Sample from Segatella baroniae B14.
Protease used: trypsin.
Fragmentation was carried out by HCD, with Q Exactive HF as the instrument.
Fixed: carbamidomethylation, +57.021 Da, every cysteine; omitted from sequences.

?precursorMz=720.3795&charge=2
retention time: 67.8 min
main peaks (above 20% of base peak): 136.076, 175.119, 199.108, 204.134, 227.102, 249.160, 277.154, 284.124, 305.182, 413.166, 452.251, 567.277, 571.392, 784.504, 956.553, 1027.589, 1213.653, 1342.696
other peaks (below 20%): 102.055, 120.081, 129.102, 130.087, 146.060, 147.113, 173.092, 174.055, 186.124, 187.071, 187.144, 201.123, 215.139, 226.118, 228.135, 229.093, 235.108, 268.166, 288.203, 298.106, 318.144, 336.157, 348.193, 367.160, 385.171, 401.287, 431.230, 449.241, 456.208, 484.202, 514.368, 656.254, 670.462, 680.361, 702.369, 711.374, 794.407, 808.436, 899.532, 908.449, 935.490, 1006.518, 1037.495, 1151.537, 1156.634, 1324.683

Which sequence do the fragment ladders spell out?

Neutral mass 1438.744 Da (precursor m/z 720.3795, 2+).

Take water plus a proton (19.018) as the start and read the y series from the C-terminus:
y1 175.119: +156.101 = R
y2 288.203: +113.084 = L/I
y3 401.287: +113.084 = L/I
y4 514.368: +113.081 = L/I
y5 571.392: +57.024 = G
y6 670.462: +99.070 = V
y7 784.504: +114.042 = N
y8 899.532: +115.028 = D
y9 956.553: +57.021 = G
y10 1027.589: +71.036 = A
y11 1156.634: +129.045 = E
y12 1213.653: +57.019 = G
y13 1342.696: +129.043 = E
Subtracting the last y ion from MH+: 97.06 = P

b ladder, read from the N-terminal end, beginning with a proton (1.007):
b2 227.102: +226.095 = a gap (could be E + P, in either order)
b3 284.124: +57.022 = G
b4 413.166: +129.042 = E
b5 484.202: +71.036 = A
b7 656.254: +172.052 = a gap (could be D + G, in either order)

Answer: the peptide is PEGEAGDNVGLLLR, with calculated mass 1438.742 Da. The ladders do not distinguish L from I.

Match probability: 99%
Annotation:
  175.119 y1
  288.203 y2
  401.287 y3
  514.368 y4
  571.392 y5
  670.462 y6
  784.504 y7
  899.532 y8
  956.553 y9
  1027.589 y10
  1156.634 y11
  1213.653 y12
  1342.696 y13
  227.102 b2
  284.124 b3
  413.166 b4
  484.202 b5
  656.254 b7
  1324.683 y13-H2O
  199.108 a2
  385.171 a4
  456.208 a5
  711.374 prec-H2O^2+
  187.071 internal-EG
  102.055 imm(E)